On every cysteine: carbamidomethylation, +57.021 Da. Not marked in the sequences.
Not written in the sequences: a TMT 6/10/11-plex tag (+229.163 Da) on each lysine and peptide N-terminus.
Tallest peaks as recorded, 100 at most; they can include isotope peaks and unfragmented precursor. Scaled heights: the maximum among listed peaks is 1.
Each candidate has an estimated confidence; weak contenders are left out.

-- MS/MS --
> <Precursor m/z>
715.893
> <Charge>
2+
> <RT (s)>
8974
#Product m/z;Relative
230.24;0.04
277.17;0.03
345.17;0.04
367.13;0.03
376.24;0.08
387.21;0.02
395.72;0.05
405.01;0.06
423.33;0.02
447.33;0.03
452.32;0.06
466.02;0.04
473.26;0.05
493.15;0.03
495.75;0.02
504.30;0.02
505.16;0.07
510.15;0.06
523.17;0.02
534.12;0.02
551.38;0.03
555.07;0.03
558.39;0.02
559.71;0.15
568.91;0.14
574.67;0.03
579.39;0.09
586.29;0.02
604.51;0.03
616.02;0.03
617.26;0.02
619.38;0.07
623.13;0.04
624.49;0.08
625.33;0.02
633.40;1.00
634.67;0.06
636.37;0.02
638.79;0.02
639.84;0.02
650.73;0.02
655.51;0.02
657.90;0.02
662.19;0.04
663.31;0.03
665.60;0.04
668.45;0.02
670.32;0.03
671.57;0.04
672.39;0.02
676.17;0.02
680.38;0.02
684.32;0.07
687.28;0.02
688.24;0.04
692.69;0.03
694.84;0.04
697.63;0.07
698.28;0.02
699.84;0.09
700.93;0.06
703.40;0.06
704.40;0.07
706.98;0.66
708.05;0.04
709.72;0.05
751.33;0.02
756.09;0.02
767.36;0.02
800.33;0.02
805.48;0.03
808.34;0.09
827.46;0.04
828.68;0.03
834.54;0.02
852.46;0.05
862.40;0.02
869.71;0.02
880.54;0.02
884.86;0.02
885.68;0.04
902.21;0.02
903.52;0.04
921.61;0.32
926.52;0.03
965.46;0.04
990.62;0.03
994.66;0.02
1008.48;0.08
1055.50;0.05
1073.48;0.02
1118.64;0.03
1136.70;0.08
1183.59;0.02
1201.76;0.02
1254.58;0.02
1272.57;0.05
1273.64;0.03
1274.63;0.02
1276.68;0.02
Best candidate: HVIQTLSQEF
Confidence: firm, 99%
Other candidates: none in contention
Formula: C62[13C]4H104N15[15N]O19 | Calculated mass: 1429.7768 Da | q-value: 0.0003 | Source protein: Protein VAC14 homolog (Vac14, Q80W92) | Observed mass: 1429.771 Da | Residues the ladder does not order: Q4-T5
Fragment annotation: b1+ (367.13); y4-NH3+ (493.15); y4+ (510.15); a3+ (551.38); b8-H2O++ (559.71); b8++ (568.91); b3+ (579.39); b9-H2O++ (624.49); b9++ (633.40); precursor-H2O++ (706.98); b5+ (808.34); y7+ (852.46); b6-H2O+ (903.52); b6+ (921.61); y8+ (965.46); b7-H2O+ (990.62); b7+ (1008.48); b8-H2O+ (1118.64); b8+ (1136.70)

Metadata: In terms of species, the sample is from Rattus norvegicus. The digestion used trypsin. Peptides were fragmented with CID and the spectra were recorded on Orbitrap Fusion Lumos. Fragments were measured at unit resolution, so match them within 0.5 m/z.